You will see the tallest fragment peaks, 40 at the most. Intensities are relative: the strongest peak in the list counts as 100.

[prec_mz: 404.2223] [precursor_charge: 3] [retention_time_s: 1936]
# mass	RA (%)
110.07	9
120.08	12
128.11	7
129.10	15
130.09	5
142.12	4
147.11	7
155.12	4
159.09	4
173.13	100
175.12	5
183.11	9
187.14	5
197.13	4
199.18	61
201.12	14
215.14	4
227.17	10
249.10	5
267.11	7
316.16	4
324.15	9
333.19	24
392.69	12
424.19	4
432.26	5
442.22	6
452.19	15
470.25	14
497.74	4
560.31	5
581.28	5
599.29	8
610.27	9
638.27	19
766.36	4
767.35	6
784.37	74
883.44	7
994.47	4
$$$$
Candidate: LLTVGQEHWK, probability 99%
Mods: none; Theoretical neutral mass: 1209.6506 Da; Error: -4.6 ppm; Matched intensity: 84%; Bonds covered: 7 of 9; Protein: Sorting nexin-9 (SNX9, Q9Y5X1); Taxon: Homo sapiens; Stretches of unproven order: G5-Q6
Marked peaks: 147.11 y1; 333.19 y2; 470.25 y3; 599.29 y4; 784.37 y6; 392.69 y6^2; 883.44 y7; 442.22 y7^2; 227.17 b2; 129.10 y1-18; 130.09 y1-17; 316.16 y2-17; 581.28 y4-18; 766.36 y6-18; 767.35 y6-17; 199.18 a2; 173.13 int. TV-28; 183.11 int. TV-18; 187.14 int. LT-28; 197.13 int. LT-18; 201.12 int. TV; 215.14 int. LT; 249.10 int. EH-18; 267.11 int. EH; 324.15 int. HW; 452.19 int. GQEH; 110.07 imm(H); 159.09 imm(W)

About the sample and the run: Derived from Homo sapiens. Fragmentation = HCD.